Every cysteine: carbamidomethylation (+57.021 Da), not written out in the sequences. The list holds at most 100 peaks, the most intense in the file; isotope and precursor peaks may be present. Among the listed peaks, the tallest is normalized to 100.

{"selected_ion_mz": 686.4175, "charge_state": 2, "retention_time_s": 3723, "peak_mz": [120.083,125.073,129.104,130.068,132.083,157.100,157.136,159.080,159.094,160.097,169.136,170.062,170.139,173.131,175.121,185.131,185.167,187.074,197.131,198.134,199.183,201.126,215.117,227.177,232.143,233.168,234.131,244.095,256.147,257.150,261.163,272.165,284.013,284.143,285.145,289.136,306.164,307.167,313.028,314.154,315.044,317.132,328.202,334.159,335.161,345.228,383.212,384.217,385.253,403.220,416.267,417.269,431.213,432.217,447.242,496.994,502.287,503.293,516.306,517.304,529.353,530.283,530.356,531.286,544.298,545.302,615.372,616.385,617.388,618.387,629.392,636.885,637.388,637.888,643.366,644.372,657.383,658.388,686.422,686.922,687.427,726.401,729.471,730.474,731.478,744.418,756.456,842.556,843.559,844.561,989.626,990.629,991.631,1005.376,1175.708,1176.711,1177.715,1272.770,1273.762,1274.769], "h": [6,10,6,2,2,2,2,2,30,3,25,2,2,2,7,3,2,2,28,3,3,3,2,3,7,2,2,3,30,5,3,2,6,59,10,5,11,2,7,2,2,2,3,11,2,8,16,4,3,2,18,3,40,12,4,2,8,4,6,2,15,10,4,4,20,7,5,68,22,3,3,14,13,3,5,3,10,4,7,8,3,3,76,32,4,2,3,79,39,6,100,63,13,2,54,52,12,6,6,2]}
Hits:
* VPWFLLSLALGR (confident)
Molecular formula: C68H106N16O14
Monoisotopic mass: 1370.8074 Da
Taxon: Homo sapiens
Observed mass: 1370.820 Da
Explained peaks:
y1+: 175.121
y2+: 232.143
y3+: 345.228
y4+: 416.267
y5+: 529.353
y6+: 616.385
y7+: 729.471
y8+: 842.556
y9+: 989.626
y10+: 1175.708
y11+: 1272.770
y11++: 636.885
b2+: 197.131
b3+: 383.212
b4+: 530.283
b5+: 643.366
b6+: 756.456
y2-NH3+: 215.117
y3-NH3+: 328.202
a2+: 169.136
a4+: 502.287
a5+: 615.372
precursor++: 686.422
internal LA-CO: 157.136
internal LS-CO: 173.131
internal LA: 185.131
internal LL-CO: 199.183
internal LS: 201.126
internal LL: 227.177
internal FL-CO: 233.168
internal PW-CO: 256.147
internal FL: 261.163
internal SLA: 272.165
internal PW: 284.143
internal WF-CO: 306.164
internal WF: 334.159
internal PWF: 431.213
internal WFL: 447.242
internal PWFL: 544.298
internal PWFLL: 657.383
internal PWFLLS: 744.418
immonium F: 120.083
immonium W: 159.094
immonium W isotope: 160.097
a2+ isotope: 170.139
b2+ isotope: 198.134
internal PW-CO isotope: 257.150
internal PW isotope: 285.145
internal WF-CO isotope: 307.167
internal WF isotope: 335.161
b3+ isotope: 384.217
y4+ isotope: 417.269
internal PWF isotope: 432.217
a4+ isotope: 503.293
y5+ isotope: 530.356
b4+ isotope: 531.286
internal PWFL isotope: 545.302
y6+ isotope: 617.388
y6+ 2nd isotope: 618.387
y11++ isotope: 637.388
y11++ 2nd isotope: 637.888
b5+ isotope: 644.372
internal PWFLL isotope: 658.388
precursor++ isotope: 686.922
precursor++ 2nd isotope: 687.427
y7+ isotope: 730.474
y7+ 2nd isotope: 731.478
y8+ isotope: 843.559
y8+ 2nd isotope: 844.561
y9+ isotope: 990.629
y9+ 2nd isotope: 991.631
y10+ isotope: 1176.711
y10+ 2nd isotope: 1177.715
y11+ isotope: 1273.762
y11+ 2nd isotope: 1274.769

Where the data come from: The sample analysed here came from Homo sapiens. The data were collected using HCD fragmentation.